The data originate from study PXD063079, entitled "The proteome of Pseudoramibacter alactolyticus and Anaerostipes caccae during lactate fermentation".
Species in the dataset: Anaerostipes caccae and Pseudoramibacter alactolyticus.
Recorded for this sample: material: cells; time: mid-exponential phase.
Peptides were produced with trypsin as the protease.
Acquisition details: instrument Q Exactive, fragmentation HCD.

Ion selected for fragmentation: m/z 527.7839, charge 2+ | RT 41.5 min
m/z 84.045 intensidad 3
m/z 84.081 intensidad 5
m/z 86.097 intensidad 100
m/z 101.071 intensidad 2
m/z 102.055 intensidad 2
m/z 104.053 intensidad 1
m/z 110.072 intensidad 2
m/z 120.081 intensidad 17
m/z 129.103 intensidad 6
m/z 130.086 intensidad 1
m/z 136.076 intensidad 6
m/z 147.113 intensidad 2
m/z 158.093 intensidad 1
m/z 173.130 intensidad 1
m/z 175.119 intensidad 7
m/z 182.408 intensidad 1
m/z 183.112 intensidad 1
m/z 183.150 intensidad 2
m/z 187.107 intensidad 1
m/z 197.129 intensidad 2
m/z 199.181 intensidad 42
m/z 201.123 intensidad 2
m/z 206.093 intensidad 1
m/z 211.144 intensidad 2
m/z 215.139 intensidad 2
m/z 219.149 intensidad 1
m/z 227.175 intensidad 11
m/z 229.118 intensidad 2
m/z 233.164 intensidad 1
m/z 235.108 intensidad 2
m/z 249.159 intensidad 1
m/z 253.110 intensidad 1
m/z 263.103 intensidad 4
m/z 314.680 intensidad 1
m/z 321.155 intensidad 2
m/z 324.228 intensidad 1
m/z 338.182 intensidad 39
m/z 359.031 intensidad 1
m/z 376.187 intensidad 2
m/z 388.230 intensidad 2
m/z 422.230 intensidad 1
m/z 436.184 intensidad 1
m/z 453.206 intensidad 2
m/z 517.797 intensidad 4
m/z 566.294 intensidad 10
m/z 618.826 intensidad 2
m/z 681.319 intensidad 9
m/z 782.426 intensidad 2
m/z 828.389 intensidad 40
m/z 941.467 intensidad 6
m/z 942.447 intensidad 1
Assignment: IIFDIDYR, 0.99
Modified residues: none | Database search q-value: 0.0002 | From protein: 5-dehydro-2-deoxygluconokinase (iolC, B0MIN0) | Location: 181-188 | Taxon: Anaerostipes caccae | Precursor neutral mass: 1053.553 Da
Annotation: 175.119: y1; 338.182: y2; 453.206: y3; 566.294: y4; 681.319: y5; 828.389: y6; 941.467: y7; 227.175: b2; 158.093: y1-NH3; 321.155: y2-NH3; 436.184: y3-NH3; 199.181: a2; 201.123: int(DI-CO); 229.118: int(DI); 235.108: int(FD-CO); 263.103: int(FD); 376.187: int(IFD); 86.097: immonium L/I; 120.081: immonium F; 136.076: immonium Y